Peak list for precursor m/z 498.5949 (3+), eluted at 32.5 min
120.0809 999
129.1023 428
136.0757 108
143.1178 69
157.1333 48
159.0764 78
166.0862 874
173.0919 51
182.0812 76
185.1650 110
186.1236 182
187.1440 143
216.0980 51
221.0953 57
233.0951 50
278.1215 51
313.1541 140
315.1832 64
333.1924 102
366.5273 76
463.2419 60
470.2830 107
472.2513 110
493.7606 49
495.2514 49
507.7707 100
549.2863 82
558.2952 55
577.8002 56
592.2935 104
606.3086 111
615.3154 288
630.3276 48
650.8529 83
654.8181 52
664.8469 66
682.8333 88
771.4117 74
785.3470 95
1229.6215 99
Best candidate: KRGTGGVDTAATGGVF
Reliability: 90%
Molecular formula: C63H104N20O22 | Monoisotopic mass: 1492.7634 Da | Mass error: -0.4 ppm | Intensity explained: 57% | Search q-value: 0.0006 | Taxon: Homo sapiens | Order not shown by the fragments: K1-D8, T9-A10
Peak assignments: F immonium = 120.0809, y(1) = 166.0862, b(14)^2 = 615.3154, b(14)-H2O^2 = 606.3086, b(10)^2 = 472.2513, b(11)^2 = 507.7707, b(14) = 1229.6215, b(12)-H2O^2 = 549.2863, int GT = 159.0764, b(8) = 771.4117, b(15)^2 = 664.8469, b(10)-H2O^2 = 463.2419, b(13)-H2O^2 = 577.8002, b(12)^2 = 558.2952, int TA = 173.0919, int GTG = 216.0980

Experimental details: Sample origin: Homo sapiens. Conditions of this sample: strain: HEK 293T; extract: chymotrypsin digest. Peptides were produced with chymotrypsin as the protease. Instrument used: Q Exactive. Fragmentation used: HCD.